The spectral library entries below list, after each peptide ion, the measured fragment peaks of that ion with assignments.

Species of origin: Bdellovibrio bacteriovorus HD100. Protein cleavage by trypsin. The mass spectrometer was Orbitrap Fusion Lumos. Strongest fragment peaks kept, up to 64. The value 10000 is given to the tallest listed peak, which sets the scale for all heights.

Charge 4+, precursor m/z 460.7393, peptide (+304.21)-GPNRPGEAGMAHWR
110.071 2788 <imm. H>
175.119 2023 <y1>
209.103 547 <internal-AH>
226.817 1180
230.170 281
249.632 3694 <y3++>
284.124 350 <internal-PGE>
285.150 1103 <y4++>
289.162 1993
296.151 321 <internal-HW-CO>
323.228 296
324.146 380 <internal-HW>
327.144 490
344.171 955 <y2-NH3>
351.223 381
361.198 5762 <y2>
362.236 1689 <b1>
365.220 1251 <b4++>
379.182 278 <y6++>
438.268 565
442.258 687 <b6++>
481.229 817 <y3-NH3>
492.781 1498
493.573 500 <y13+++>
498.257 4963 <y3>
506.778 5024 <b7++>
528.301 648
542.296 1731 <b8++>
556.810 2451
569.294 5024 <y4>
570.807 10000 <b9++>
622.330 4688
632.392 1141
636.328 3916 <b10++>
657.848 1650
671.846 1786 <b11++>
691.329 408 <y12++>
700.333 910 <y5>
739.856 2319 <y13++>
757.355 1390 <y6>
759.417 1492
763.421 959
765.430 972
768.366 2729
828.391 727 <y7>
851.409 204
855.422 193
951.471 178
955.485 182
979.473 361
983.487 201
984.481 256
985.491 397
1014.459 634 <y9>
1082.516 319
1086.531 220
1111.513 824 <y10>
1114.521 220
1140.608 367 <b9>
1153.549 251
1155.545 182
1157.563 210
1158.565 220
1159.574 223
Match probability: 0.99

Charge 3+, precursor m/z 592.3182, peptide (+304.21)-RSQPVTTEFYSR
221.083 1013
225.043 786
226.822 9926
230.170 1600
239.095 1826
285.010 3807
299.062 1272
305.214 899 <intact tag>
324.709 1497
338.707 818 <b3++>
355.070 8115
359.028 697
368.158 926
418.998 1093
422.770 960
425.214 821 <y3>
444.289 911
451.320 1970
463.284 1104
475.313 834
487.288 1052 <b6++>
491.279 2202
537.815 1701 <b7++>
555.362 8969
572.282 3012 <y4>
602.336 6211 <b8++>
620.315 891
622.382 1122
659.375 4105 <b3-NH3>
675.871 1756 <b9++>
676.372 1935 <b9++ M+1>
701.324 1041 <y5>
739.358 1457
798.903 1018
799.391 1591
802.384 2193
807.406 6782
807.904 10000
809.912 5295
810.417 7732
810.912 8395
903.415 4370 <y7>
927.817 904
997.406 727
998.992 857
1002.485 1719 <y8>
1022.469 2147
1023.468 2204
1026.474 1089
1026.610 1325
1028.625 1526
1029.485 2342
1029.613 1584
1099.543 3669 <y9>
1127.133 765
1155.823 954
1156.125 790
1227.600 1047 <y10>
1314.626 1148 <y11>
1819.609 871
Match probability: 0.99